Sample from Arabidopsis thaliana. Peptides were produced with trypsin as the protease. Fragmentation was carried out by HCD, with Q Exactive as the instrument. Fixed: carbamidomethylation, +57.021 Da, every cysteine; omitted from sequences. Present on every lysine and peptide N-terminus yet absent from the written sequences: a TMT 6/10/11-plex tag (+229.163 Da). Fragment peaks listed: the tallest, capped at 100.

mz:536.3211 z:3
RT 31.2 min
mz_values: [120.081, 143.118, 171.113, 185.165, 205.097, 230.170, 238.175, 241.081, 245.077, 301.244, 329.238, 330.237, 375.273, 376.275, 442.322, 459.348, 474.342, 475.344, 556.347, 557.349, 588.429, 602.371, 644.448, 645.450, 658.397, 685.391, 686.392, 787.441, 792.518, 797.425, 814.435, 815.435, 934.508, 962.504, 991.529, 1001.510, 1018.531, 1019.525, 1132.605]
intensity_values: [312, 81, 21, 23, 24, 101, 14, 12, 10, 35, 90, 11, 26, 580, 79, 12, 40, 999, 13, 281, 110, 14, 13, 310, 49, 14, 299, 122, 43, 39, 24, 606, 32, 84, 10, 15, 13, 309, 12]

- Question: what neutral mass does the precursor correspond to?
  1605.941 Da. Working: subtract the proton mass 1.00728 from the m/z, then multiply by 3.

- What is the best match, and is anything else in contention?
  VLDEEFGIVK (prob. 99%)

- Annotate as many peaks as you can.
  120.08 (immonium F); 143.12 (int(GI-CO)); 171.11 (int(GI)); 205.10 (int(FG)); 230.17 (cleaved tag); 238.18 (y2++); 245.08 (int(DE)); 301.24 (a1); 329.24 (b1); 376.28 (y1); 442.32 (b2); 475.34 (y2); 557.35 (b3); 588.43 (y3); 645.45 (y4); 658.40 (a4); 686.39 (b4); 787.44 (a5); 792.52 (y5); 797.43 (b5-H2O); 815.44 (b5); 934.51 (a6); 962.50 (b6); 991.53 (a7); 1001.51 (b7-H2O); 1019.53 (b7); 1132.61 (b8)

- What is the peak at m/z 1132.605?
  Assignment for m/z 1132.605: b8, i.e. the first 8 residues (VLDEEFGI), charge 1+.

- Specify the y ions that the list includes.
  y1, y2, y3, y4 and y5.

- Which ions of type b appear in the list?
  b1, b2, b3, b4, b5, b6, b7 and b8.